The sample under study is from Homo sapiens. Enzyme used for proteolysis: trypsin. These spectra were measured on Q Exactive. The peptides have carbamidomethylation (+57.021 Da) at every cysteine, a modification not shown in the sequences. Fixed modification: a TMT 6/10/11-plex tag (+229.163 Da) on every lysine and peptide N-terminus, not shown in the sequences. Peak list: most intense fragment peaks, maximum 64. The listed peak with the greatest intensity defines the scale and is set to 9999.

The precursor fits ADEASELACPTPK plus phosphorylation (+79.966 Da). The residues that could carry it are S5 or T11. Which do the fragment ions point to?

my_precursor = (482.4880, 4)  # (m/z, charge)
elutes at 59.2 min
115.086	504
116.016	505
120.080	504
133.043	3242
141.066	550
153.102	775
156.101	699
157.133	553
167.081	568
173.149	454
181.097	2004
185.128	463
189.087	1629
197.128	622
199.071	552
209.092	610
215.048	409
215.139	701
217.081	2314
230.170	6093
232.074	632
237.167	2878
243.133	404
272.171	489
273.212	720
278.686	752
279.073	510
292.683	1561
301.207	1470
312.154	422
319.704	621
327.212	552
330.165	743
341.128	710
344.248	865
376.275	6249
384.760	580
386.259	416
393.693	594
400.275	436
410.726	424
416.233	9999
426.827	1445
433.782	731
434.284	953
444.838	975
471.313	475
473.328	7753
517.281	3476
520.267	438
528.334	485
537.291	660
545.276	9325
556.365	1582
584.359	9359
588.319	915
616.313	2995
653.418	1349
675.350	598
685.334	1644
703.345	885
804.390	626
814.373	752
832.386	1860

It is on T11, making the peptide ADEASELACPT[Phospho]PK. Judged by b5 at 703.345 and b6 at 832.386, the fit is to T11 and not to S5.

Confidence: high
Ions assigned: 133.043 C(cam) immonium, 157.133 int LA-CO, 185.128 int LA, 189.087 int SE-CO, 199.071 int SE-H2O, 215.139 int EL-CO, 217.081 int SE, 230.170 whole tag, 232.074 int AC, 237.167 y2++, 243.133 int EL, 273.212 a1, 278.686 y3-H3PO4++, 279.073 int PT[Phospho], 301.207 b1, 312.154 int SEL-H2O, 327.212 y4-H3PO4++, 330.165 int SEL, 376.275 y1, 416.233 b2, 473.328 y2, 517.281 a3, 545.276 b3, 556.365 y3-H3PO4, 588.319 a4, 616.313 b4, 653.418 y4-H3PO4, 675.350 a5, 685.334 b5-H2O, 703.345 b5, 804.390 a6, 814.373 b6-H2O, 832.386 b6